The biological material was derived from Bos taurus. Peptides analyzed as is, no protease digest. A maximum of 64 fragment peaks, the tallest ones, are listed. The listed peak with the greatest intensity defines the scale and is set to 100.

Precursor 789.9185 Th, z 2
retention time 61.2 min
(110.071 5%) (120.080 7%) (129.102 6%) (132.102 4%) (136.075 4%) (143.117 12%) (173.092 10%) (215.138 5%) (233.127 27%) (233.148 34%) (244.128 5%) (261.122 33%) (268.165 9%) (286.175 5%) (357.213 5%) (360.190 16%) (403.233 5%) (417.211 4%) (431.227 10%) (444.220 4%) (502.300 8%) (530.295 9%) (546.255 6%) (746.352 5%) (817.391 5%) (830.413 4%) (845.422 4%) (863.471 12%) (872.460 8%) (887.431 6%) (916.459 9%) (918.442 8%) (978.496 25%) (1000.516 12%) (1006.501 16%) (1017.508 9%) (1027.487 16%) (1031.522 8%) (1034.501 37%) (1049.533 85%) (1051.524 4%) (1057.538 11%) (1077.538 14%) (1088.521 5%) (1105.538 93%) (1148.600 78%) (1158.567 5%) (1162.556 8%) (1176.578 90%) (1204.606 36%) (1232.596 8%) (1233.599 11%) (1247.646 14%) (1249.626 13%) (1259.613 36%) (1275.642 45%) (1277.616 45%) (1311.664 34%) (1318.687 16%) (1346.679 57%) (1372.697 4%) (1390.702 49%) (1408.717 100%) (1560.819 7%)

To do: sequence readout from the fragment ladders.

For the precursor at m/z 789.9185 in charge state 2+, the neutral mass is 1577.822 Da.

y series | from C-terminus | start H2O + H+ (19.018):
y1 132.102: +113.084 = L/I
y2 233.148: +101.046 = T
y ion 863.471: +630.323 = a stretch of undetermined residues
y ion 978.496: +115.025 = D
y ion 1049.533: +71.037 = A
y ion 1148.600: +99.067 = V
y ion 1311.664: +163.064 = Y
y ion 1408.717: +97.053 = P
End of the y ladder to MH+: 170.11 = a gap consistent with A + V, or G + L/I

b series, N-terminal residue first, counted from a proton (1.007):
b ion 268.165: +267.158 = a stretch of undetermined residues
b ion 431.227: +163.062 = Y
b ion 530.295: +99.068 = V
b ion 872.460: +342.165 = a gap consistent with R + W
b ion 1000.516: +128.056 = Q
b ion 1057.538: +57.022 = G
b ion 1204.606: +147.068 = F
b ion 1275.642: +71.036 = A
b ion 1346.679: +71.037 = A
What is left from the last b ion to MH+ less water: 214.14 = a gap consistent with L/I + T

Given the precursor mass, the b ion at 872.460 and the y ion at 863.471 break bonds that are 156.09 apart: R

So far the sequence reads [gap 170.11]PYVADRQGFAATL, with masses in place of the unread parts. Any L could be I.

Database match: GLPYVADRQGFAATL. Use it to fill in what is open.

170.11: GL, 170.106 by calculation
Calculated mass 1577.820 Da; observed 1577.822 Da.

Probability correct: 99%
What each peak is: 1408.717 [y13], 1049.533 [y10], 1148.600 [y11], 1346.679 [b13], 1390.702 [y13-H2O], 1275.642 [b12], 1204.606 [b11], 233.148 [y2], 1311.664 [y12], 261.122 [int. PY], 233.127 [int. PY-CO], 978.496 [y9], 1318.687 [a13], 360.190 [int. PYV], 1247.646 [a12], 143.117 [a2], 863.471 [y8], 1000.516 [b9], 1057.538 [b10], 431.227 [b4], 173.092 [int. AT], 530.295 [b5], 268.165 [b3], 872.460 [b8], 502.300 [a5], 1031.522 [y10-H2O], 120.080 [imm(F)], 546.255 [int. PYVAD], 357.213 [y4-H2O], 403.233 [a4], 244.128 [int. AAT], 215.138 [y2-H2O], 286.175 [y3-H2O], 136.075 [imm(Y)], 132.102 [y1]